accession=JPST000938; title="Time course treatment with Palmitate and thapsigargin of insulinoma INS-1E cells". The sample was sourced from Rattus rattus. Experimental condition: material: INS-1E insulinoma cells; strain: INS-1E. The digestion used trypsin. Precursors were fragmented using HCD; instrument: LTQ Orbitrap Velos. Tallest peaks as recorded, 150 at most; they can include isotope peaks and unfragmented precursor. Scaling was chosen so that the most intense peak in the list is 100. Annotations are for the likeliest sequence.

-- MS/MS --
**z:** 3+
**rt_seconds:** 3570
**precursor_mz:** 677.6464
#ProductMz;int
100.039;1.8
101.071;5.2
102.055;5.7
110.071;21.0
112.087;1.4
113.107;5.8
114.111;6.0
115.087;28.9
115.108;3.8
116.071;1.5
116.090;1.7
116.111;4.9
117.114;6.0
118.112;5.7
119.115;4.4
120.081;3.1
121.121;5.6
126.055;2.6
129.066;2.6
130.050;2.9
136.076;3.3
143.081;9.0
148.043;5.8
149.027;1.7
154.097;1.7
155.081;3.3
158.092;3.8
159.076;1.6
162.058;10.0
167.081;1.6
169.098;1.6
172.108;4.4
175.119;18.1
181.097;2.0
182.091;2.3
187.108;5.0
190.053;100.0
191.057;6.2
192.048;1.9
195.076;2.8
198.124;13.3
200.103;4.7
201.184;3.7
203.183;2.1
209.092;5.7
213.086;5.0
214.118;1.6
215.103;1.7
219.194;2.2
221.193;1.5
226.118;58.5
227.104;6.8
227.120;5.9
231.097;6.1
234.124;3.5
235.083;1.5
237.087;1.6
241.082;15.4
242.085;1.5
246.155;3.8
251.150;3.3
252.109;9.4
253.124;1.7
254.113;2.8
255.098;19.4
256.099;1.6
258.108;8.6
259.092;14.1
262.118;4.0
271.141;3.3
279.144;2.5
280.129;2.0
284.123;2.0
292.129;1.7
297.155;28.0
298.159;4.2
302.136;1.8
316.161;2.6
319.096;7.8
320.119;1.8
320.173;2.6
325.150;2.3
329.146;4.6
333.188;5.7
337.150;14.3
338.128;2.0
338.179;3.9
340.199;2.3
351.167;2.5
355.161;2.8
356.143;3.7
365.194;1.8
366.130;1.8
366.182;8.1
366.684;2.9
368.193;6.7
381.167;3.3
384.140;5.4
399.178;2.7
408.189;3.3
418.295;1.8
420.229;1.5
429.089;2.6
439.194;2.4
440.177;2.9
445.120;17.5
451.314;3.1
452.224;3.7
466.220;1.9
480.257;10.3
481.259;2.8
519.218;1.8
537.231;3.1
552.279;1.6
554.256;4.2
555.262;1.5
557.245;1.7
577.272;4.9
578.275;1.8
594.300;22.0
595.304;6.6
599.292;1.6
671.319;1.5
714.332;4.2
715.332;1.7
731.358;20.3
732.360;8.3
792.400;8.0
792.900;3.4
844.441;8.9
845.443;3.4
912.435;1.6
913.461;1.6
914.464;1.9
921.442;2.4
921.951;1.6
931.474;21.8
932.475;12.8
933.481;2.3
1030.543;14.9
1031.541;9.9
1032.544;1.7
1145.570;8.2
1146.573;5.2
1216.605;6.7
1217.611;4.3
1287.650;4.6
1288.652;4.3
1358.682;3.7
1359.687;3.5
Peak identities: y1 175.119, y2 246.155, y3 333.188, y4 480.257, y5 594.300, y6 731.358, y6^2 366.182, y7 844.441, y8 931.474, y9 1030.543, y10 1145.570, y11 1216.605, y12 1287.650, y13 1358.682, y15^2 792.400, y17^2 921.442, b1 190.053, b2 319.096, y1-17 158.092, y3-17 316.161, y5-17 577.272, y6-17 714.332, y8-18 913.461, y17-18^2 912.435, b2-64 255.098, b3-64 384.140, a1 162.058, internal AA-28 115.087, internal AA 143.081, internal SA 159.076, internal VS-18 169.098, internal QA-28 172.108, internal VS 187.108, internal PQ-28 198.124, internal QA 200.103, internal EP-18 209.092, internal AAA 214.118, internal DV 215.103, internal PQ 226.118, internal EP 227.104, internal EE-28 231.097, internal NF-28 234.124, internal EE-18 241.082, internal LH 251.150, internal HN 252.109, internal AAD 258.108, internal EE 259.092, internal NF 262.118, internal QAA 271.141, internal DVS-18 284.123, internal PQA 297.155, internal DVS 302.136, internal SLH-18 320.173, internal AAAD 329.146, internal EPQ-18 337.150, internal SLH 338.179, internal EPQ 355.161, internal EEP 356.143, internal LHN 365.194, internal PQAA 368.193, internal HNF 399.178, internal SLHN 452.224, internal PQAAAD 554.256, imm. Q 101.071, imm. E 102.055, imm. H 110.071, imm. R-17 112.087, reporter ion 113.107, reporter ion 114.111, reporter ion 115.108, reporter ion 116.111, reporter ion 117.114, reporter ion 118.112, reporter ion 119.115, reporter ion 121.121, internal AA-28 isotope 116.090, b1 isotope 191.057, internal PQ isotope 227.120, internal EE-18 isotope 242.085, b2-64 isotope 256.099, internal PQA isotope 298.159, y6^2 isotope 366.684, y4 isotope 481.259, internal PQAAAD isotope 555.262, y5-17 isotope 578.275, y5 isotope 595.304, y6-17 isotope 715.332, y6 isotope 732.360, y15^2 isotope 792.900, y7 isotope 845.443, y17^2 isotope 921.951, y8 isotope 932.475, y8 2nd isotope 933.481, y9 isotope 1031.541, y9 2nd isotope 1032.544, y10 isotope 1146.573, y11 isotope 1217.611, y12 isotope 1288.652, y13 isotope 1359.687
Ranking: {"(ac)-M(ox)EEPQAAADVSLHNFSAR": 0.99}
Elemental formula: C85H131N25O31S | Bond coverage: 16 of 17 | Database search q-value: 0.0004 | Measured neutral mass: 2029.917 Da